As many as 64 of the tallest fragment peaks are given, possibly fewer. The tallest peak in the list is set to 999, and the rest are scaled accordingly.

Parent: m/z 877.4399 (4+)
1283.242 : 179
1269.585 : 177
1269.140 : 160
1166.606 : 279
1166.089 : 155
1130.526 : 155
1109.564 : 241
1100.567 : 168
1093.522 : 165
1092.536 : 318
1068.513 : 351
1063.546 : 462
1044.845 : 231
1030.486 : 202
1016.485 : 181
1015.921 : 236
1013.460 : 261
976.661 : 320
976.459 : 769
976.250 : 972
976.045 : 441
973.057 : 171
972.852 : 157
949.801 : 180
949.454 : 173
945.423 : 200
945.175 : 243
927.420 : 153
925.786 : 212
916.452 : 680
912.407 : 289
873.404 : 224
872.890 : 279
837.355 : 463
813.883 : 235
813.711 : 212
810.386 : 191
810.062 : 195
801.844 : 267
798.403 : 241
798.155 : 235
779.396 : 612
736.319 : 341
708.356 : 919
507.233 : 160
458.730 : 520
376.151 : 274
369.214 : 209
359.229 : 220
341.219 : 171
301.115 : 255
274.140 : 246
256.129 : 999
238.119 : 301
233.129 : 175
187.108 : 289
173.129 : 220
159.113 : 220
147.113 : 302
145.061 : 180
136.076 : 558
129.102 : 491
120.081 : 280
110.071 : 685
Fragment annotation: imm(H) 110.071, imm(F) 120.081, y1-18 129.102, imm(Y) 136.076, b2 145.061, y1 147.113, b4-18 301.115, y9^2+ 507.233, y8 912.407, y9 1013.460, b29^3+ 1016.485, y29^3+ 1063.546, y30^3+ 1092.536, b22-18^2+ 1100.567, b22^2+ 1109.564, b23^2+ 1166.089
Peptide call: SGSSPVLDVKGTGDFLEGRMAILYTGEEHDTPK (0.90)
Mods: none | Molecular formula: C152H240N40O53S | Error: +7.7 ppm | Intensity explained: 25% | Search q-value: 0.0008 | Source protein: Cytidyltransferase-related domain protein (Amuc_1591, B2ULM4) | Order not fixed by the main ion series: S1-G2, P5-I22, G26-H29, D30-P32

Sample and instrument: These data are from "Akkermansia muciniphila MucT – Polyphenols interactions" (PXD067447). Sample: Akkermansia muciniphila ATCC BAA-835. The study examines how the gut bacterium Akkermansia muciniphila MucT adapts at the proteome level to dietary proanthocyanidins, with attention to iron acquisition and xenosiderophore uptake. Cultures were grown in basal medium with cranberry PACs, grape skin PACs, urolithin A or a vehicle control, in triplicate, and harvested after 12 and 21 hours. Experimental condition: strain: MucT (ATCC BAA-835); material: cells; medium: basal medium; treatment: vehicle control; time: 21 h. For digestion, trypsin was used. The measurements used Orbitrap Exploris 480 as the mass spectrometer and HCD for fragmentation.